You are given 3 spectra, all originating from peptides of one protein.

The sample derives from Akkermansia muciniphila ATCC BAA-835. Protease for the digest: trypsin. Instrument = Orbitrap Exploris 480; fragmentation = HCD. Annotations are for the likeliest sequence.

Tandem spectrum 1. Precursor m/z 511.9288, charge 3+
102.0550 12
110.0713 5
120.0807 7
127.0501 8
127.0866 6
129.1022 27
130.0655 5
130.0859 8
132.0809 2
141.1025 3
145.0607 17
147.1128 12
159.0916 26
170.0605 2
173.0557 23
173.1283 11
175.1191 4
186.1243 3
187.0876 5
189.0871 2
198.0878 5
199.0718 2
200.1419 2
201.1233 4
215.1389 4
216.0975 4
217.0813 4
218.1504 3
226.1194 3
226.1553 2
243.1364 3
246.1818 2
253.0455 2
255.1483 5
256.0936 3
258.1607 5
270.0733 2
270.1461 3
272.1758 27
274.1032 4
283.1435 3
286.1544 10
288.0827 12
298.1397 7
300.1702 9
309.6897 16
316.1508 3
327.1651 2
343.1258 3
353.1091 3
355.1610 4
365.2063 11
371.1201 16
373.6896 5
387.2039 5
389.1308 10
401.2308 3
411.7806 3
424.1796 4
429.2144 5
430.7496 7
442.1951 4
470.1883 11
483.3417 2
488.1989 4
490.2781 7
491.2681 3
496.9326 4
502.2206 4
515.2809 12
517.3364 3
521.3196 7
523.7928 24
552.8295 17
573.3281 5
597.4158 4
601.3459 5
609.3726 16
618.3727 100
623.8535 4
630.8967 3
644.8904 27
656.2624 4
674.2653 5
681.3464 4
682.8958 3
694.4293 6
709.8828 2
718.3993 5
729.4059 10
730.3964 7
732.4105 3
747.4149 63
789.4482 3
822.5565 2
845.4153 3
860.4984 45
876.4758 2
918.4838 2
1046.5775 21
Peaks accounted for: 147.11 = y1 +K; 218.15 = y2 +A; 521.32 = y4 +FR; 618.37 = y5 +P; 309.69 = y5^2; 747.41 = y6 +E; 860.50 = y7 +I; 430.75 = y7^2; 1046.58 = y8 +W; 523.79 = y8^2; 573.33 = y9^2 +V; 623.85 = y10^2 +T; 173.06 = b2 +DG; 288.08 = b3 +D; 389.13 = b4 +T; 488.20 = b5 +V; 129.10 = y1-18; 130.09 = y1-17; 201.12 = y2-17; 601.35 = y5-17; 729.41 = y6-18; 365.21 = y6-18^2; 515.28 = y8-17^2; 270.07 = b3-18; 371.12 = b4-18; 470.19 = b5-18; 656.26 = b6-18; 145.06 = a2; 189.09 = internal DT-28; 199.07 = internal DT-18; 217.08 = internal DT; 256.09 = internal GDT-18; 258.16 = internal VW-28; 272.18 = internal WI-28; 274.10 = internal GDT; 286.15 = internal VW; 298.14 = internal DTV-18; 300.17 = internal WI; 316.15 = internal DTV; 387.20 = internal TVW; 401.23 = internal PFR; 429.21 = internal WIE; 102.06 = immonium E; 120.08 = immonium F; 159.09 = immonium W
Likeliest peptide: DGDTVWIEPFRAK
Confidence: confident

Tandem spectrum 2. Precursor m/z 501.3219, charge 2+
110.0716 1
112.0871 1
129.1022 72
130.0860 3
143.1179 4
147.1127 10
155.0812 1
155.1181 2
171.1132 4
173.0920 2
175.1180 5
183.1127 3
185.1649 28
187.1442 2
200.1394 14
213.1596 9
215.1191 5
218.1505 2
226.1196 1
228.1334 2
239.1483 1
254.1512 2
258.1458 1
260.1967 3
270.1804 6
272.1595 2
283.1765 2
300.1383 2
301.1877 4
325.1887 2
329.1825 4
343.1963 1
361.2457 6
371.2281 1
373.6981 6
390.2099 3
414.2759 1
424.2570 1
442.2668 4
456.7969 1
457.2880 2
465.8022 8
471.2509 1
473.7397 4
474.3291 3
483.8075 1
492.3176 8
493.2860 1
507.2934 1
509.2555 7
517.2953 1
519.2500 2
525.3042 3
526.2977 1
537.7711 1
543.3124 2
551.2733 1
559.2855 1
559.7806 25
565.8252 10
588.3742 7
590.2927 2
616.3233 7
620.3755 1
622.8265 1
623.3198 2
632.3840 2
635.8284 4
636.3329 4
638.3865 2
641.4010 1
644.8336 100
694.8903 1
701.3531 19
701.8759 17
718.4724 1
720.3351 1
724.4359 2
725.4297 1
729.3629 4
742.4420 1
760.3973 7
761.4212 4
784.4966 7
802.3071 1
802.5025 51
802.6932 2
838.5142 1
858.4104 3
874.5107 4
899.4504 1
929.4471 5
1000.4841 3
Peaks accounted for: 147.11 = y1 +K; 260.20 = y2 +L; 361.25 = y3 +T; 474.33 = y4 +L; 588.37 = y5 +N; 802.50 = y7 +TL; 465.80 = y8^2 +K; 200.14 = b2 +AK; 301.19 = b3 +T; 414.28 = b4 +L; 641.40 = b6 +NL; 742.44 = b7 +T; 129.10 = y1-18; 130.09 = y1-17; 784.50 = y7-18; 456.80 = y8-18^2; 457.29 = y8-17^2; 183.11 = b2-17; 283.18 = b3-18; 724.44 = b7-18; 838.51 = b8-17; 492.32 = precursor-18^2; 329.18 = internal TLN; 442.27 = internal TLNL
Likeliest peptide: AKTLNLTLK
Confidence: confident
Probable second peptide in the scan: KLEVMIAAK (2+, m/z 501.81): 218.15 = y2; 371.23 = b3; 632.38 = y6; 761.42 = y7; 874.51 = y8

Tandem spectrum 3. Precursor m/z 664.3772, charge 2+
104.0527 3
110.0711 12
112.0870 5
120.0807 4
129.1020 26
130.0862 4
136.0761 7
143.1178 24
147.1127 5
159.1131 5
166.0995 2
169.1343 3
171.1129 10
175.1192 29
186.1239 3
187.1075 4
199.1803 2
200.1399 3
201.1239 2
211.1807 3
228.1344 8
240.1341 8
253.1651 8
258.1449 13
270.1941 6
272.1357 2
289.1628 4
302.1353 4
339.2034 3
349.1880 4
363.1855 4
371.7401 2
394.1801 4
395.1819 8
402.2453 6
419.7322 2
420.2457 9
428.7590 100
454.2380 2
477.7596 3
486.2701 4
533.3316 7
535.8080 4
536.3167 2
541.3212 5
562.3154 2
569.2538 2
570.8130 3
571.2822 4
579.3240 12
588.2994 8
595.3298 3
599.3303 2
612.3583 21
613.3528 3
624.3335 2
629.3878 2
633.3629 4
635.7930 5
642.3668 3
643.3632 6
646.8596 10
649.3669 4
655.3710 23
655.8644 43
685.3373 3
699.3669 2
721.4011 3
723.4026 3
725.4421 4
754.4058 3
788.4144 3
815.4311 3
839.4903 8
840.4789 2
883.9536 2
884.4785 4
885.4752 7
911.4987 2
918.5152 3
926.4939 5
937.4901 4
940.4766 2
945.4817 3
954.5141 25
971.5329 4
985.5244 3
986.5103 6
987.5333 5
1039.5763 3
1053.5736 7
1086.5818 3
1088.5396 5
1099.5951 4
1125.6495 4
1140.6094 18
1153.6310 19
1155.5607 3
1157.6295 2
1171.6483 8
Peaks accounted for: 175.12 = y1 +R; 289.16 = y2 +N; 402.25 = y3 +L; 629.39 = y5 +AR; 371.74 = y6^2 +I; 428.76 = y7^2 +N; 971.53 = y8 +D; 486.27 = y8^2; 535.81 = y9^2 +V; 1157.63 = y10 +S; 579.32 = y10^2; 171.11 = b2 +GI; 258.14 = b3 +S; 699.37 = b7; 926.49 = b9 +AR; 1039.58 = b10 +L; 1153.63 = b11 +N; 272.14 = y2-17; 541.32 = y4-17; 612.36 = y5-17; 725.44 = y6-17; 839.49 = y7-17; 420.25 = y7-17^2; 954.51 = y8-17; 477.76 = y8-17^2; 1053.57 = y9-17; 1140.61 = y10-17; 570.81 = y10-17^2; 240.13 = b3-18; 339.20 = b4-18; 569.25 = b6-17; 143.12 = a2; 655.37 = precursor-18^2; 655.86 = precursor-17^2; 159.11 = internal SV-28; 187.11 = internal SV; 200.14 = internal NI-28; 201.12 = internal IS; 228.13 = internal NI; 270.19 = internal RL; 302.14 = internal SVD; 112.09 = immonium R-17
Likeliest peptide: GISVDNIARLNR
Confidence: confident

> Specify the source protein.
4Fe-4S ferredoxin iron-sulfur binding domain protein (Amuc_0984, B2UQS8).

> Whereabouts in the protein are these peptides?
AKTLNLTLK (2-10), DGDTVWIEPFRAK (97-109), GISVDNIARLNR (231-242).

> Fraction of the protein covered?
13% of the protein: 34 of 255 residues.